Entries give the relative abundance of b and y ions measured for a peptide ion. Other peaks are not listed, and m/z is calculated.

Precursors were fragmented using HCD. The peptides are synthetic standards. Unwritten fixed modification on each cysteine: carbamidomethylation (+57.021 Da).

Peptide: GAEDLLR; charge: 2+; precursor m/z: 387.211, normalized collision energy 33
645.36   988 [y5]
516.31   954 [y4]
401.29   839 [y3]
288.20   455 [y2]
258.11   37 [b3]
175.12   999 [y1]
129.07   496 [b2]

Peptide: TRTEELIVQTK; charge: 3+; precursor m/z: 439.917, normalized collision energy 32
843.46   103 [b7]
830.50   32 [y7]
730.37   599 [b6]
701.46   29 [y6]
617.29   999 [b5]
588.37   500 [y5]
488.25   332 [b4]
475.29   771 [y4]
376.22   311 [y3]
309.15   115 [b5^2]
294.69   134 [y5^2]
248.16   321 [y2]
180.11   192 [b3^2]
147.11   468 [y1]

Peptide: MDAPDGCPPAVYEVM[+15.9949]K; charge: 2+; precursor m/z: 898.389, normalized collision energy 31
1478.67   97 [y13]
1266.59   18 [y11]
1209.56   19 [y10]
1049.53   999 [y9]
952.48   240 [y8]
855.43   110 [y7]
844.30   9 [b8]
784.39   110 [y6]
739.84   45 [y13^2]
691.31   14 [y12^2]
685.32   115 [y5]
587.21   33 [b6]
530.19   40 [b5]
525.27   223 [y9^2]
522.26   69 [y4]
476.74   8 [y8^2]
415.16   10 [b4]
393.22   130 [y3]
318.11   250 [b3]
294.15   242 [y2]
247.07   368 [b2]
147.11   177 [y1]

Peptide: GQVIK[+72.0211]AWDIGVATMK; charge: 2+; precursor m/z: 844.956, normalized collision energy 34
1404.76   109 [y12]
1291.67   329 [y11]
1091.56   508 [y10]
1020.52   358 [y9]
834.44   206 [y8]
719.41   195 [y7]
606.33   286 [y6]
549.31   69 [y5]
450.24   210 [y4]
398.24   62 [b4]
379.20   120 [y3]
285.16   585 [b3]
278.15   62 [y2]
186.09   999 [b2]
147.11   204 [y1]

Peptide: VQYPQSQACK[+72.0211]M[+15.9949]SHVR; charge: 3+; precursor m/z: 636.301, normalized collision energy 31
1262.58   2 [b10]
1062.47   8 [b9]
845.43   4 [y6]
758.85   3 [y12^2]
748.83   1 [b12^2]
703.34   1 [b6]
645.31   11 [y5]
503.23   1 [y7^2]
498.28   25 [y4]
411.25   6 [y3]
391.20   999 [b3]
274.19   11 [y2]
228.13   231 [b2]
175.12   44 [y1]

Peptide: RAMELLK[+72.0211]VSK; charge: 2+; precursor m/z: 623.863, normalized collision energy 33
1100.61   274 [b9]
1090.62   44 [y9]
1013.58   595 [b8]
914.51   999 [b7]
888.54   16 [y7]
759.50   44 [y6]
714.40   712 [b6]
646.41   50 [y5]
601.31   209 [b5]
550.81   34 [b9^2]
533.33   163 [y4]
488.23   110 [b4]
457.76   200 [b7^2]
359.19   24 [b3]
333.21   276 [y3]
234.14   850 [y2]
147.11   340 [y1]

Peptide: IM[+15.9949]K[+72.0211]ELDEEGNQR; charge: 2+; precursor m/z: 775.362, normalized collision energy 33
1289.60   999 [y10]
1089.48   654 [y9]
960.44   679 [y8]
947.44   42 [b7]
847.35   534 [y7]
732.33   334 [y6]
718.82   66 [y11^2]
645.30   40 [y10^2]
603.28   214 [y5]
590.29   97 [b4]
474.24   283 [y4]
461.24   157 [b3]
417.22   46 [y3]
303.18   76 [y2]
261.13   238 [b2]
175.12   291 [y1]

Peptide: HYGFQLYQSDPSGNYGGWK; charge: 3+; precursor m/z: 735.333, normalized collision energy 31
1295.57   42 [y12]
1239.54   106 [b10]
1167.51   159 [y11]
1124.52   56 [b9]
1080.47   99 [y10]
1037.48   62 [b8]
965.45   999 [y9]
952.43   7 [y17^2]
909.43   358 [b7]
879.38   10 [b15^2]
868.39   391 [y8]
850.39   31 [y15^2]
797.85   64 [b14^2]
781.36   133 [y7]
746.36   932 [b6]
724.34   24 [y6]
712.32   6 [b12^2]
633.28   687 [b5]
610.30   165 [y5]
562.76   42 [b9^2]
505.22   110 [b4]
483.23   443 [y9^2]
455.22   65 [b7^2]
447.24   160 [y4]
390.21   71 [y3]
373.68   83 [b6^2]
333.19   116 [y2]
317.14   157 [b5^2]
301.13   169 [b2]
147.11   92 [y1]

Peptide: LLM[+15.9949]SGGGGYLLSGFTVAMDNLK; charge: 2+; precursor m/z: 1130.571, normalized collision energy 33
1408.75   223 [y13]
1295.67   440 [y12]
1182.58   653 [y11]
1095.55   518 [y10]
891.46   217 [y8]
790.41   258 [y7]
691.34   999 [y6]
620.31   452 [y5]
489.27   549 [y4]
374.24   357 [y3]
374.21   288 [b3]
260.20   194 [y2]
227.18   516 [b2]
147.11   489 [y1]

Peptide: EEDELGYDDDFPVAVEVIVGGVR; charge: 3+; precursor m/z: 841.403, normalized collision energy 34
673.27   95 [b6]
616.25   162 [b5]
503.16   176 [b4]
374.12   999 [b3]
259.09   334 [b2]
175.12   387 [y1]